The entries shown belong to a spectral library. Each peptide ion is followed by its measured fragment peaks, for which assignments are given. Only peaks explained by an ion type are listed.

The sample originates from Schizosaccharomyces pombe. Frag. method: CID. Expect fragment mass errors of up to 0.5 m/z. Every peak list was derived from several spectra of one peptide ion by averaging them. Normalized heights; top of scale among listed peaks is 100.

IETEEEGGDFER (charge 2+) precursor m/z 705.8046
<mz>215.2</mz><i>3</i> <a2>
<mz>243.1</mz><i>10</i> <b2>
<mz>451.2</mz><i>9</i> <y3>
<mz>455.3</mz><i>4</i> <b4-H2O>
<mz>473.1</mz><i>5</i> <b4>
<mz>566.3</mz><i>11</i> <y4>
<mz>575.9</mz><i>12</i> <y10-H2O²⁺>
<mz>623.3</mz><i>15</i> <y5>
<mz>680.3</mz><i>57</i> <y6>
<mz>681.3</mz><i>8</i> <y6+i>
<mz>696.9</mz><i>100</i> <prec-H2O²⁺>
<mz>713.4</mz><i>4</i> <b6-H2O>
<mz>731.2</mz><i>5</i> <b6>
<mz>791.2</mz><i>4</i> <y7-H2O>
<mz>809.4</mz><i>31</i> <y7>
<mz>810.4</mz><i>6</i> <y7+i>
<mz>920.4</mz><i>4</i> <y8-H2O>
<mz>938.3</mz><i>26</i> <y8>
<mz>939.4</mz><i>10</i> <y8+i>
<mz>942.4</mz><i>3</i> <b9-H2O>
<mz>960.4</mz><i>3</i> <b9>
<mz>1067.4</mz><i>9</i> <y9>
<mz>1150.5</mz><i>4</i> <y10-H2O>
<mz>1168.4</mz><i>35</i> <y10>
<mz>1169.3</mz><i>12</i> <y10+i>
<mz>1279.6</mz><i>4</i> <y11-H2O>
P(correct): 99%

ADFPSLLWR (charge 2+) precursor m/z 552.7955
<mz>175.2</mz><i>5</i> <y1>
<mz>334.1</mz><i>12</i> <b3>
<mz>361.2</mz><i>27</i> <y2>
<mz>386.3</mz><i>21</i> <y6²⁺>
<mz>413.2</mz><i>3</i> <b4-H2O>
<mz>431.3</mz><i>4</i> <b4>
<mz>450.8</mz><i>3</i> <y7-H2O²⁺>
<mz>459.8</mz><i>94</i> <y7²⁺>
<mz>474.3</mz><i>18</i> <y3>
<mz>517.4</mz><i>3</i> <y8²⁺>
<mz>543.7</mz><i>52</i> <prec-H2O²⁺>
<mz>587.4</mz><i>5</i> <y4>
<mz>613.3</mz><i>5</i> <b6-H2O>
<mz>631.3</mz><i>9</i> <b6>
<mz>674.4</mz><i>16</i> <y5>
<mz>726.3</mz><i>10</i> <b7-H2O>
<mz>744.4</mz><i>17</i> <b7>
<mz>771.4</mz><i>100</i> <y6>
<mz>772.5</mz><i>8</i> <y6+i>
<mz>912.4</mz><i>8</i> <b8-H2O>
<mz>918.4</mz><i>10</i> <y7>
P(correct): 99%